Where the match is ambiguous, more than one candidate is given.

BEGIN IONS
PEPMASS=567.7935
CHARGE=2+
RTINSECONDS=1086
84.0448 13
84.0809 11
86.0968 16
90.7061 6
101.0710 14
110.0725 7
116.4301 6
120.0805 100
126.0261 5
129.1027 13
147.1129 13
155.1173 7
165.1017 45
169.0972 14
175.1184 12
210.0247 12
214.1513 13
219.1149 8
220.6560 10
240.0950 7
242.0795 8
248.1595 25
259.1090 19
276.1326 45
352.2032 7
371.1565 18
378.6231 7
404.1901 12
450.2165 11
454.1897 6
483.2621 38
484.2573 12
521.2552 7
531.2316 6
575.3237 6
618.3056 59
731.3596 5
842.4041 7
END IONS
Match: FQQIPASDTK 99%
PTMs: none
Bonds covered: 7 of 9
From protein: Regulator of G-protein signaling 14 (Rgs14, P97492)
Species: Mus musculus
Neutral mass: 1133.572 Da
Identified fragments: y1 = 147.1129, y2 = 248.1595, y4 = 450.2165, y5 = 521.2552, y6 = 618.3056, b2 = 276.1326, b3 = 404.1901, y1-H2O = 129.1027, b2-NH3 = 259.1090, internal PA = 169.0972, internal PASD = 371.1565, immonium Q-NH3 = 84.0448, immonium K-NH3 = 84.0809, immonium L/I = 86.0968, immonium Q = 101.0710, immonium F = 120.0805

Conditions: The sample was taken from Mus musculus. Experimental condition: material: cerebral cortex; genotype: Cre control; sex: male; time: 3 months of age; extract: anti-14-3-3θ immunoprecipitation. Proteins were cut into peptides with trypsin. Fragmentation: HCD; instrument: LTQ Orbitrap Velos.